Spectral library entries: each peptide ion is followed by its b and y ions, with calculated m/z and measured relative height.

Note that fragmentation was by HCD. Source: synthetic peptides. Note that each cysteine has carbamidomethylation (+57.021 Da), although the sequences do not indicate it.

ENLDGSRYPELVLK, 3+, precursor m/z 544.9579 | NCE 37
m/z 147.113: 0.948 y1
m/z 244.093: 0.287 b2
m/z 260.197: 1.000 y2
m/z 349.726: 0.060 y6++
m/z 357.177: 0.007 b3
m/z 359.265: 0.190 y3
m/z 472.349: 0.170 y4
m/z 516.741: 0.026 b9++
m/z 552.824: 0.069 y9++
m/z 581.335: 0.843 y10++
m/z 601.392: 0.068 y5
m/z 638.848: 0.522 y11++
m/z 695.390: 0.177 y12++
m/z 698.445: 0.201 y6
m/z 752.412: 0.033 y13++
m/z 772.358: 0.010 b7
m/z 861.508: 0.048 y7
m/z 1161.517: 0.013 b10
m/z 1274.601: 0.007 b11
m/z 1276.690: 0.016 y11

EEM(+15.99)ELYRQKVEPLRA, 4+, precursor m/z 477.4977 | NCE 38
m/z 228.650: 0.138 y4++
m/z 246.156: 0.087 y2
m/z 359.240: 0.107 y3
m/z 366.224: 0.016 y9+++
m/z 406.753: 0.012 y7++
m/z 420.579: 0.072 y10+++
m/z 456.293: 1.000 y4
m/z 458.273: 0.052 y11+++
m/z 501.288: 0.043 y12+++
m/z 548.833: 0.049 y9++
m/z 585.336: 0.325 y5
m/z 630.365: 0.198 y10++
m/z 684.404: 0.150 y6
m/z 686.907: 0.136 y11++
m/z 751.428: 0.258 y12++

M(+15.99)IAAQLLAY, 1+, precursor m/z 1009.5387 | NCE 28
m/z 182.081: 0.011 y1
m/z 253.118: 0.021 y2
m/z 261.127: 0.251 b2
m/z 332.164: 0.354 b3
m/z 366.202: 0.023 y3
m/z 403.201: 0.274 b4
m/z 479.286: 0.024 y4
m/z 531.260: 0.555 b5
m/z 607.345: 0.063 y5
m/z 644.344: 1.000 b6
m/z 757.428: 0.403 b7
m/z 828.465: 0.230 b8

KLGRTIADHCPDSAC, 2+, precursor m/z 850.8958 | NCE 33
m/z 179.048: 0.367 y1
m/z 250.086: 0.113 y2
m/z 337.118: 0.096 y3
m/z 428.256: 0.024 b8++
m/z 452.145: 0.024 y4
m/z 455.309: 0.061 b4
m/z 496.785: 0.282 b9++
m/z 549.197: 0.865 y5
m/z 556.357: 0.035 b5
m/z 576.801: 0.504 b10++
m/z 625.327: 0.043 b11++
m/z 669.441: 0.088 b6
m/z 682.841: 0.441 b12++
m/z 709.228: 0.222 y6
m/z 726.357: 0.218 b13++
m/z 730.306: 0.033 y13++
m/z 740.478: 0.135 b7
m/z 761.875: 0.257 b14++
m/z 786.848: 0.041 y14++
m/z 846.287: 0.174 y7
m/z 855.505: 1.000 b8
m/z 961.314: 0.037 y8
m/z 992.564: 0.462 b9
m/z 1032.351: 0.036 y9
m/z 1152.594: 0.228 b10
m/z 1364.674: 0.026 b12
m/z 1459.605: 0.026 y13

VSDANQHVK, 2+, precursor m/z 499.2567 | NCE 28
m/z 147.113: 0.718 y1
m/z 187.108: 0.322 b2
m/z 246.181: 0.121 y2
m/z 302.135: 0.105 b3
m/z 348.693: 0.057 y6++
m/z 373.172: 0.081 b4
m/z 383.240: 0.101 y3
m/z 406.206: 0.243 y7++
m/z 449.723: 0.943 y8++
m/z 511.299: 0.125 y4
m/z 696.379: 0.347 y6
m/z 752.332: 0.186 b7
m/z 811.406: 0.894 y7
m/z 851.401: 0.263 b8
m/z 898.438: 1.000 y8